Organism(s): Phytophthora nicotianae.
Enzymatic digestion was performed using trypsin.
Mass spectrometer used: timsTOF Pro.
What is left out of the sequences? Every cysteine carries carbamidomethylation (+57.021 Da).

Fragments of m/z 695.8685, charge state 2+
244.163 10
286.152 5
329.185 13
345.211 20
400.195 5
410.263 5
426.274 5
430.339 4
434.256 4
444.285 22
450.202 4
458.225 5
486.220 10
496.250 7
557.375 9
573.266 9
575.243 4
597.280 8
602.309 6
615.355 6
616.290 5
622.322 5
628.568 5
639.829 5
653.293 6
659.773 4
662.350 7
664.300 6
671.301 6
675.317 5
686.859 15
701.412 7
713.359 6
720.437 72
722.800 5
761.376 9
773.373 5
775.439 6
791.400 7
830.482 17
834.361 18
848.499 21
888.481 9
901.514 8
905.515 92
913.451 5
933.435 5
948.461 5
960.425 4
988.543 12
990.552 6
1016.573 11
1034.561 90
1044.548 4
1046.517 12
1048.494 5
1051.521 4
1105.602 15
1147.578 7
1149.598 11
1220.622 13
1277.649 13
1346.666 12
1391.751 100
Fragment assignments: 244.163 y(2) +PK, 345.211 y(3) +T, 444.285 y(4) +V, 557.375 y(5) +I, 720.437 y(6) +Y, 848.499 y(7) +Q, 905.515 y(8) +G, 1034.561 y(9) +E, 1105.602 y(10) +A, 1220.622 y(11) +D, 1277.649 y(12) +G, 486.220 b(5), 671.301 b(7) +GQ, 834.361 b(8) +Y, 1046.517 b(10) +IV, 1147.578 b(11) +T, 426.274 y(4)-H2O, 830.482 y(7)-H2O, 888.481 y(8)-NH3, 602.309 y(11)-NH3^2, 653.293 b(7)-H2O, 458.225 a(5), 686.859 prec-H2O^2
Best candidate: LGDAEGQYIVTPK
Confidence: firm, 99%
PTMs: none; Molecular formula: C62H99N15O21; Calculated monoisotopic mass: 1389.7140 Da; Cleavages seen: 11 of 12; Measured neutral mass: 1389.722 Da